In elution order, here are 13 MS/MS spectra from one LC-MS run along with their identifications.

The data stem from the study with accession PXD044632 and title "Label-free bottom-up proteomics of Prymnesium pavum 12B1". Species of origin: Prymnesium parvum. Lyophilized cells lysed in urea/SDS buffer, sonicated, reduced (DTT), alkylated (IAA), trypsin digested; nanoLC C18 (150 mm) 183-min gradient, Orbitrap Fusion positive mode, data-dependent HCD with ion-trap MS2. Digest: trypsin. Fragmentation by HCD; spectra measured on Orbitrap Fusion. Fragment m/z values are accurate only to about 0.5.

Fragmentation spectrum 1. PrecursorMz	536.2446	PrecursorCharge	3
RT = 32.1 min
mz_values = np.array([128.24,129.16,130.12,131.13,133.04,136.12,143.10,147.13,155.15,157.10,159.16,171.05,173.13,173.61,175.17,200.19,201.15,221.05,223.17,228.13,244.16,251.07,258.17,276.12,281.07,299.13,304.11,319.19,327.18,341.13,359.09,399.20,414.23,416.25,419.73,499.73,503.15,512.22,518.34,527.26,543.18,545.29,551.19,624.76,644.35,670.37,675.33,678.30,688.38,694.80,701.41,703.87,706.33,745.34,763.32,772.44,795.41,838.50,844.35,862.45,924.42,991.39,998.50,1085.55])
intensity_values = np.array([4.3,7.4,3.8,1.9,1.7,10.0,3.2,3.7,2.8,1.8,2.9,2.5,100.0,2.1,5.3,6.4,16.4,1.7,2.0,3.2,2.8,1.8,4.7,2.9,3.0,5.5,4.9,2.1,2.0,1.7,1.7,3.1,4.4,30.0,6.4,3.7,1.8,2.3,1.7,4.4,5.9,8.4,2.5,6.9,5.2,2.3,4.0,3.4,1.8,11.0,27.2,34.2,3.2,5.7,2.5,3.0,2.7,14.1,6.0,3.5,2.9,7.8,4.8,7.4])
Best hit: TVGTYSC(cam)HGVEPGSR
Probability correct: 0.99
Alternatives: n/a
Interpreted peaks: 173.13 a2 | 703.87 y13++ | 416.25 y4 | 701.41 y7 | 201.15 b2 | 838.50 y8 | 694.80 y13-H2O++ | 136.12 imm(Y) | 545.29 y5 | 1085.55 y10 | 624.76 y11++ | 419.73 y8++ | 543.18 y10++ | 175.17 y1 | 644.35 y6 | 998.50 y9 | 258.17 b3 | 527.26 y5-H2O | 675.33 y12++ | 499.73 y9++ | 399.20 y4-NH3 | 244.16 y2-H2O | 319.19 y3

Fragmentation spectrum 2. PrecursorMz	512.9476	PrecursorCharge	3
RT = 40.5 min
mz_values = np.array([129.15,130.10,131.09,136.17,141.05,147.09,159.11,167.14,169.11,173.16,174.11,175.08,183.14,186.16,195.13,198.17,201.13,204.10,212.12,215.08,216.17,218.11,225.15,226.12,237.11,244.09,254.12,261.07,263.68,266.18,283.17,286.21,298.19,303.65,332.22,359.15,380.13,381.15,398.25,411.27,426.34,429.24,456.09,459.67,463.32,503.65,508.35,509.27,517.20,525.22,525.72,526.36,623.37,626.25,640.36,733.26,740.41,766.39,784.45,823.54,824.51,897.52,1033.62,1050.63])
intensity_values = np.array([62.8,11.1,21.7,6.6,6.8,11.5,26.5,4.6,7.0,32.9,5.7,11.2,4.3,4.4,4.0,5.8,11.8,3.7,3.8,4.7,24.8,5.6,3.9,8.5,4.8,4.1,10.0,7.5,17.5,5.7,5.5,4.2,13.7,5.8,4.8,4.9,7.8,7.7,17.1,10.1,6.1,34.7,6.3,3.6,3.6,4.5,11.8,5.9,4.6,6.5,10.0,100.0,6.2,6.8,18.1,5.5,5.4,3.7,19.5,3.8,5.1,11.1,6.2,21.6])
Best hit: ASLSKPAELNPPANK
Probability correct: 0.99
Alternatives: n/a
Interpreted peaks: 526.36 y5 | 129.15 y1-H2O | 429.24 y4 | 159.11 b2 | 131.09 a2 or y2++ | 1050.63 y10 | 784.45 b8 | 640.36 y6 | 263.68 y5++ | 508.35 y5-H2O | 147.09 y1 | 897.52 b9 | 411.27 y4-H2O | 525.72 y10++ | 254.12 b3-H2O | 141.05 b2-H2O | 623.37 y6-NH3 | 359.15 b4 | 332.22 y3 | 766.39 b8-H2O

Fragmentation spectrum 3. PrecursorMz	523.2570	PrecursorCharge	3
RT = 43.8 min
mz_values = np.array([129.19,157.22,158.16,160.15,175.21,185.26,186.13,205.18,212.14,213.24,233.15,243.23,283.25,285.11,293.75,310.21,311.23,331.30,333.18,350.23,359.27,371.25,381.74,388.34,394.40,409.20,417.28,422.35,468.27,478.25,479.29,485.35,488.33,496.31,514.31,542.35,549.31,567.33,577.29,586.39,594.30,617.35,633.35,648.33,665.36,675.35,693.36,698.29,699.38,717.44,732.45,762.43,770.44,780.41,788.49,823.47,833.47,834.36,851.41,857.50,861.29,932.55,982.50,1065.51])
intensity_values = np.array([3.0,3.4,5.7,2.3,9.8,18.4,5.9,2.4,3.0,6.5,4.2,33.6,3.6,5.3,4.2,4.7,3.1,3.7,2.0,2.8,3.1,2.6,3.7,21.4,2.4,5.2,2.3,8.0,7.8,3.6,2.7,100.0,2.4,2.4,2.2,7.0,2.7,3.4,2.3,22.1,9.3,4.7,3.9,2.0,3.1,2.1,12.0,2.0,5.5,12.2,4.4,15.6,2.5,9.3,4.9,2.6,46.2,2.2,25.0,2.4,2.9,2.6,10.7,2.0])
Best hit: NAVHGDVSAMTPGGVR
Probability correct: 0.99
Alternatives: n/a
Interpreted peaks: 485.35 y5 | 833.47 b9-H2O | 243.23 y5++ | 851.41 b9 | 586.39 y6 | 388.34 y4 | 762.43 b8-H2O | 717.44 y7 | 693.36 b7 | 982.50 b10 | 175.21 y1 | 594.30 b6 | 780.41 b8 | 422.35 b4 | 468.27 y5-NH3 | 542.35 b11++ | 699.38 y7-H2O | 788.49 y8 | 293.75 y6++ | 331.30 y3 | 359.27 y7++ | 371.25 y4-NH3 | 770.44 y8-H2O | 857.50 y9-H2O | 577.29 b6-NH3 | 834.36 b9-H2O iso1 | 675.35 b7-H2O | 1065.51 b11-H2O

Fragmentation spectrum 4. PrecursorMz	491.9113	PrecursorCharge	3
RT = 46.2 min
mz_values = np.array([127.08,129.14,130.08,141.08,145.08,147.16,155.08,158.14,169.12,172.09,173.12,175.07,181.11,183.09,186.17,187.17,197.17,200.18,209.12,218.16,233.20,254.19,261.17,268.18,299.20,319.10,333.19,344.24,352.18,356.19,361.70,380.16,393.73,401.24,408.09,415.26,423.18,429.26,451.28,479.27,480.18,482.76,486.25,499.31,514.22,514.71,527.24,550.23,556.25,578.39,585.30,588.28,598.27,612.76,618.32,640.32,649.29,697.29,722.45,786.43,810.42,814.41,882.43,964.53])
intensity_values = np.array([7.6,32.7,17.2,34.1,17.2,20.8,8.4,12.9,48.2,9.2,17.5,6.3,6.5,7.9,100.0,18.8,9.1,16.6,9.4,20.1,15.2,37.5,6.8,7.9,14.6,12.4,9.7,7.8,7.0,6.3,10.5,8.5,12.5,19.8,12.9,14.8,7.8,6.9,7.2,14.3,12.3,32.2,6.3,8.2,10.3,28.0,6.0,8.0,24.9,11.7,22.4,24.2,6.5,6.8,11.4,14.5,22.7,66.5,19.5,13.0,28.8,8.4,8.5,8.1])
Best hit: ANLFGNAHAVAGGM(ox)K
Probability correct: 0.99
Alternatives: n/a
Interpreted peaks: 186.17 b2 | 169.12 b2-NH3 | 129.14 y1-H2O | 514.71 y11++ | 588.28 y12++ | 649.29 y7 | 147.16 y1 | 299.20 b3 | 479.27 y5 | 786.43 y8 | 158.14 a2 | 408.09 y4 | 393.73 y8++ | 578.39 y6 | 333.19 y3-H2O

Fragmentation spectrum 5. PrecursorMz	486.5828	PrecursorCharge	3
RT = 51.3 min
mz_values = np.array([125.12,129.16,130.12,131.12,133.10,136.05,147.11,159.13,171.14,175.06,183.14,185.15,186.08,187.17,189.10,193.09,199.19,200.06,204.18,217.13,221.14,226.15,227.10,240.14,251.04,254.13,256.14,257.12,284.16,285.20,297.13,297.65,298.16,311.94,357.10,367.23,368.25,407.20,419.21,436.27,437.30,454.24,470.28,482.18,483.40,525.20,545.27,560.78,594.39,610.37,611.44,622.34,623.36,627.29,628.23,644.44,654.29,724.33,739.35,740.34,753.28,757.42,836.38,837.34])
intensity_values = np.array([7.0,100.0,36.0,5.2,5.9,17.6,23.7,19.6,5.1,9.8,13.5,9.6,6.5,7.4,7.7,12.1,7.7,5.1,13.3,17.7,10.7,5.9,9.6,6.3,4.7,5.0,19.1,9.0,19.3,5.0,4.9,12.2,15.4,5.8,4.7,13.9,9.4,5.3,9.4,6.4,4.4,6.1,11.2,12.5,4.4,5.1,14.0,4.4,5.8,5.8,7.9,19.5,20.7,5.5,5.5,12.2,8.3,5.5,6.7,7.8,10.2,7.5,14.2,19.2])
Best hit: (pyro)-QVKPWPEKDYGK
Probability correct: 0.99
Alternatives: n/a
Interpreted peaks: 129.16 y1-H2O | 147.11 y1 | 159.13 imm(W) | 622.34 b5 | 136.05 imm(Y) | 836.38 y7 | 367.23 y3 | 183.14 a2 | 204.18 y2 | 482.18 y4 | 193.09 b2-H2O | 739.35 y6 | 436.27 b4 | 610.37 y5 | 594.39 a5

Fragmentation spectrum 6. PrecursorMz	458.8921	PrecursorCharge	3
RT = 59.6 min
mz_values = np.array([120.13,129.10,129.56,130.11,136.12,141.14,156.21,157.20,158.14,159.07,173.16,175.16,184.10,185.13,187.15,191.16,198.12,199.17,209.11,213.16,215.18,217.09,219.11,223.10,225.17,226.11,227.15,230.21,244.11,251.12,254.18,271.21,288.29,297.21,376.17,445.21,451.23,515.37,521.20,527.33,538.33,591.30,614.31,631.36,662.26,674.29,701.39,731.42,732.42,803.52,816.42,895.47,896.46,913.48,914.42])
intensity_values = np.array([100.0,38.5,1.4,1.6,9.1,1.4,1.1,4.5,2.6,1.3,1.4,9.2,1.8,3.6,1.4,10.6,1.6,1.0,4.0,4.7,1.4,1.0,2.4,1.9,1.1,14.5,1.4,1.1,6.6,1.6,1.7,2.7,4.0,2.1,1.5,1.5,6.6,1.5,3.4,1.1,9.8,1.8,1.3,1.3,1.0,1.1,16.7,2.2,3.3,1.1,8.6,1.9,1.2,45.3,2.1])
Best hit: FADKPDYSYLR
Probability correct: 0.99
Alternatives: n/a
Interpreted peaks: 120.13 imm(F) | 913.48 y7 | 701.39 y5 | 226.11 y3++ | 191.16 a2 | 538.33 y4 | 175.16 y1 | 136.12 imm(Y) | 816.42 y6 | 451.23 y3 | 157.20 y1-H2O | 288.29 y2 | 219.11 b2 | 914.42 y7 iso1

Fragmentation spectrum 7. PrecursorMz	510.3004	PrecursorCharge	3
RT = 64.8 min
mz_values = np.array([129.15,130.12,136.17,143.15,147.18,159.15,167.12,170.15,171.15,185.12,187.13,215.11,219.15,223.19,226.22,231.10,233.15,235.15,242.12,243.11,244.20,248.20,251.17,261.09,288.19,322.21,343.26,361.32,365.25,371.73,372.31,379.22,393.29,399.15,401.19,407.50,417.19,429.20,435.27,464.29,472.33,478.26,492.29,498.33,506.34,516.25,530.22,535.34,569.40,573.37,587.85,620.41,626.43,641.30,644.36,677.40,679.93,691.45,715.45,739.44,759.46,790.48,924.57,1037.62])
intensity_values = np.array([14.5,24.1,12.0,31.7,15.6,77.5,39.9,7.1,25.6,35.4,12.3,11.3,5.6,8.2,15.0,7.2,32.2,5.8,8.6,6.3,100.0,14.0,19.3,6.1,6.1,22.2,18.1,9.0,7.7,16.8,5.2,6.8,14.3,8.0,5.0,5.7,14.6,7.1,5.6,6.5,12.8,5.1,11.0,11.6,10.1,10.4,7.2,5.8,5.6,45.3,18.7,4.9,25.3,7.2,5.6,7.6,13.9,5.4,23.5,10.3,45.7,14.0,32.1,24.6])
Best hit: VAALHLGQLGAHLTK
Probability correct: 0.99
Alternatives: n/a
Interpreted peaks: 924.57 y9 | 143.15 a2 | 171.15 b2 | 626.43 y6 | 1037.62 y10 | 130.12 y1-NH3 | 715.45 y14++ | 587.85 y11++ | 343.26 y3-H2O | 147.18 y1 | 129.15 y1-H2O | 248.20 y2 | 790.48 b8 | 679.93 y13++ | 498.33 y4 | 492.29 b5 | 516.25 b11++ | 739.44 y7 | 361.32 y3 | 242.12 b3 | 231.10 y2-NH3 | 464.29 a5 | 569.40 y5

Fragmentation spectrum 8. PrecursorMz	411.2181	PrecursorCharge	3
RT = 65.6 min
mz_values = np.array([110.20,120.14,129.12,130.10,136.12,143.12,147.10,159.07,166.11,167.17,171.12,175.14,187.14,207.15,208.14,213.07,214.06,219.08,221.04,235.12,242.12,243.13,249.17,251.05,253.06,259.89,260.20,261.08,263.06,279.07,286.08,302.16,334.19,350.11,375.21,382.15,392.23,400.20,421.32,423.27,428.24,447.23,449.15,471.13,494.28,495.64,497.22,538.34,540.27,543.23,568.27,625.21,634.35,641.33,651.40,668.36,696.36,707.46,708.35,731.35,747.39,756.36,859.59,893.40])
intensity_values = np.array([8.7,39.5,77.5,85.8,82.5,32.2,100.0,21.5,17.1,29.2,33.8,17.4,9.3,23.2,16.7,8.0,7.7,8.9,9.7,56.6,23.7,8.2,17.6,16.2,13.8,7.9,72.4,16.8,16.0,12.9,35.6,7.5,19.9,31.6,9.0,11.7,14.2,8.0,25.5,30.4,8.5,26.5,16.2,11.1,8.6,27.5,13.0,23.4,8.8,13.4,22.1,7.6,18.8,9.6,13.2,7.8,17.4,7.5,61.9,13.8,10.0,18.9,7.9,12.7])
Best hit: LGAPHDFAYLK
Probability correct: 0.99
Alternatives: n/a
Interpreted peaks: 147.10 y1 | 130.10 y1-NH3 | 136.12 imm(Y) | 129.12 y1-H2O | 260.20 y2 | 120.14 imm(F) | 171.12 b2 | 143.12 a2 | 423.27 y3 | 447.23 y7++ | 242.12 b3 | 756.36 y6 | 543.23 b10++ | 893.40 y7 | 641.33 y5 | 110.20 imm(H) | 494.28 y4

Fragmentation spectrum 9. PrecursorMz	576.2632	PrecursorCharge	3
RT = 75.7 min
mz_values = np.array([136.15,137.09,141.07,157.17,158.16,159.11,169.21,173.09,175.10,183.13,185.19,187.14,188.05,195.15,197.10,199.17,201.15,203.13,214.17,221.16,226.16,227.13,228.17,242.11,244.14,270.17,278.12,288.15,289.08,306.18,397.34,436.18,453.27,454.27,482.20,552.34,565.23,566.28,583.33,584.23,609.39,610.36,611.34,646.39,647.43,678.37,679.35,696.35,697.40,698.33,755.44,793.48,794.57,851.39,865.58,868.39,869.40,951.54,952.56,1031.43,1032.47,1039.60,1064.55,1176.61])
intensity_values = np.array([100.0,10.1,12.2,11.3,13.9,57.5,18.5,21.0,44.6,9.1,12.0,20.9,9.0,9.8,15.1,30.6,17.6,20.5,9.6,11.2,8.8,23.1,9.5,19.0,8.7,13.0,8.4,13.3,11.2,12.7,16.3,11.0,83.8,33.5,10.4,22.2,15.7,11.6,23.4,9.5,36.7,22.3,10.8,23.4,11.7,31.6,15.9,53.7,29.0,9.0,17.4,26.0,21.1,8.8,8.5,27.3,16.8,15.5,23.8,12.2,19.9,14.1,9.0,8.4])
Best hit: DATGHTIYGDSGVFMR
Probability correct: 0.99
Alternatives: n/a
Interpreted peaks: 136.15 imm(Y) | 453.27 y3 | 159.11 a2 | 696.35 y6 or b7 | 175.10 y1 | 609.39 y5 | 454.27 y3 iso1 | 678.37 b7-H2O or y6-H2O | 868.39 y8 | 583.33 b6 | 552.34 y4 | 187.14 b2 | 869.40 y8 iso1 | 565.23 b6-H2O | 158.16 y1-NH3 | 288.15 b3 | 270.17 b3-H2O | 306.18 y2 | 1031.43 b10 or y9 | 157.17 y1-H2O | 482.20 b5 | 584.23 b6 iso1 | 851.39 y8-NH3

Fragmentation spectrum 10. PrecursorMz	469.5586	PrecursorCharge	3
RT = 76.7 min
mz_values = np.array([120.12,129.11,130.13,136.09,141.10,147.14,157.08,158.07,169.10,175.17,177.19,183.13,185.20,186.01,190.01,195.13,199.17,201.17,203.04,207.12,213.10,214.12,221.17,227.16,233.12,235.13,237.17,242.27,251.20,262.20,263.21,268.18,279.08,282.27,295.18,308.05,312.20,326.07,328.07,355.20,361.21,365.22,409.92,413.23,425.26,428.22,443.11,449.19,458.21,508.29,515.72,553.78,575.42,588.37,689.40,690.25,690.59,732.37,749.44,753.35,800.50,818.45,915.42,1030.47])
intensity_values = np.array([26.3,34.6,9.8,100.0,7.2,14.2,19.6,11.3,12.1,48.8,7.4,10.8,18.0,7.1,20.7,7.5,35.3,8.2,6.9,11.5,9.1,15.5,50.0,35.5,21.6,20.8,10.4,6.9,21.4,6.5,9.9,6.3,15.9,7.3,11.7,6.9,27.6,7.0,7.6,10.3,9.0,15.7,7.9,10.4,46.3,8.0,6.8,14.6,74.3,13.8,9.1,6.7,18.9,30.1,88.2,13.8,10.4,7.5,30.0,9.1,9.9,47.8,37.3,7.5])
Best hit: GGVYDPETYLHR
Probability correct: 0.99
Alternatives: n/a
Interpreted peaks: 136.09 imm(Y) | 689.40 y5 | 458.21 y7++ | 175.17 y1 | 818.45 y6 | 425.26 y3 | 915.42 y7 | 588.37 y4 | 312.20 y2 | 157.08 y1-H2O or y2++ | 214.12 b3 | 690.25 y5 iso1 | 295.18 b6++ or y2-NH3 | 515.72 y8++ | 409.92 y6++ | 1030.47 y8

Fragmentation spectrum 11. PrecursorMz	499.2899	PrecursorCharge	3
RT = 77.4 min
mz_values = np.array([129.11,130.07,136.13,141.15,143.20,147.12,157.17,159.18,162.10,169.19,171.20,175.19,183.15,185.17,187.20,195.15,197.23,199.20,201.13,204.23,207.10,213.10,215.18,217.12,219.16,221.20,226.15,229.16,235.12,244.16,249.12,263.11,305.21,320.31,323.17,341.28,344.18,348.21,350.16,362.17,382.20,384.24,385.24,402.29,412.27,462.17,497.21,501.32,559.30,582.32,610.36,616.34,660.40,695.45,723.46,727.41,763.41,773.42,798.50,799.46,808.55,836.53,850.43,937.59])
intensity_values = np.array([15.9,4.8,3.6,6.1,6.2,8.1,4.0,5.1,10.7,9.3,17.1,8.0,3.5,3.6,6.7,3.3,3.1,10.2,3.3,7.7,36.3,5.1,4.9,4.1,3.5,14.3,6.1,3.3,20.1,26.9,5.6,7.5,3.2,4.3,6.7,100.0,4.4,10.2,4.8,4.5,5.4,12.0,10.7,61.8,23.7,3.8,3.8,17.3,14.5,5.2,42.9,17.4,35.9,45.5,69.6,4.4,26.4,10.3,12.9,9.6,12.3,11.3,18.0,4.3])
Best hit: LDRPAGIITFAPPK
Probability correct: 0.99
Alternatives: n/a
Interpreted peaks: 341.28 y3 | 723.46 b7 | 610.36 b6 | 207.10 y4++ | 660.40 y6 | 244.16 y2 | 412.27 y4 | 171.20 y3++ | 129.11 y1-H2O | 559.30 y5 | 836.53 b8 | 773.42 y7 | 147.12 y1 | 226.15 y2-H2O | 582.32 a6 | 362.17 b7++ | 937.59 b9 | 201.13 a2 | 229.16 b2

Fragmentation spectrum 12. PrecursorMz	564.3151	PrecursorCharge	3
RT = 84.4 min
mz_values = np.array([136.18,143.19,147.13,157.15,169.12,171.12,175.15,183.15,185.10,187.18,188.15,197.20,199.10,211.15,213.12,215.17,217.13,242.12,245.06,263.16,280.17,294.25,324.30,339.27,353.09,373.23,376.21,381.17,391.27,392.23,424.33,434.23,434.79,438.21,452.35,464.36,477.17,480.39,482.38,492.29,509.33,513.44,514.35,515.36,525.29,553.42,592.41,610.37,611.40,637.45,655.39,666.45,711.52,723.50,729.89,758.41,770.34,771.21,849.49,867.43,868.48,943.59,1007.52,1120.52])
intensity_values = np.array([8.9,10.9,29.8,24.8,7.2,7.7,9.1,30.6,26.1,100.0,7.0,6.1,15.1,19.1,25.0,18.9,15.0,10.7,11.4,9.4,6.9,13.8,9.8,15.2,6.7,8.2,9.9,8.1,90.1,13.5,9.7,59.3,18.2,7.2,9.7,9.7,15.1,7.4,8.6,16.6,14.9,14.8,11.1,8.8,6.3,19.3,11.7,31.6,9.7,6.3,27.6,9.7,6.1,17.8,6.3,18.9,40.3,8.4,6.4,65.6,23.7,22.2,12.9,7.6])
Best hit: TIKPILGTPDYTPFK
Probability correct: 0.99
Alternatives: n/a
Interpreted peaks: 187.18 a2 | 391.27 y3 | 867.43 y7 | 434.23 y7++ | 770.34 y6 | 147.13 y1 | 655.39 y5 | 868.48 y7 iso1 | 553.42 b5 | 215.17 b2 | 723.50 b7 | 492.29 y4 | 513.44 y9++ | 294.25 y2 | 392.23 y3 iso1 | 1007.52 y9-H2O | 452.35 b9-H2O++ | 666.45 b6 | 136.18 imm(Y) | 771.21 y6 iso1 | 373.23 y3-H2O | 1120.52 y10-H2O | 849.49 y7-H2O | 637.45 y5-H2O | 729.89 y13-H2O++ | 197.20 b2-H2O

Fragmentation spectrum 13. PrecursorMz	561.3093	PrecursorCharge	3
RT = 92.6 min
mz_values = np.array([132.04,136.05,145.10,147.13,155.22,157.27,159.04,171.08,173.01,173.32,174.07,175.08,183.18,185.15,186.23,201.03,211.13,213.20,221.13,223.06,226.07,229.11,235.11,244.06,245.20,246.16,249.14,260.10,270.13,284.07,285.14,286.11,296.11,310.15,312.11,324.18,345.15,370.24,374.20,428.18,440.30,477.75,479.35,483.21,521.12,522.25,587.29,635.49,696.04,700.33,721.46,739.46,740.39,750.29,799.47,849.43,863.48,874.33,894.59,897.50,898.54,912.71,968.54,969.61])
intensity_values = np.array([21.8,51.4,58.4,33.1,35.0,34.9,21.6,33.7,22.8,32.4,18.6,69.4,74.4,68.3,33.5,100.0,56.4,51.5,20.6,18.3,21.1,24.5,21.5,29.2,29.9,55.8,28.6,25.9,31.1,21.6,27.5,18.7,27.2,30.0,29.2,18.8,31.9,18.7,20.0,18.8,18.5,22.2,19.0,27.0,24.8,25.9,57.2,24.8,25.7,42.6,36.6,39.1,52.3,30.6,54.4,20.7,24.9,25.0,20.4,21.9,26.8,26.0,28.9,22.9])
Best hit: EAISTVLASAGTVIGHR
Probability correct: 0.90
Alternatives: n/a
Interpreted peaks: 201.03 b2 | 175.08 y1 | 185.15 y3++ | 739.46 y7 | 312.11 y2 | 968.54 y10 | 296.11 b3-H2O | 969.61 y10 iso1 | 173.01 a2 | 897.50 y9 | 370.24 y7++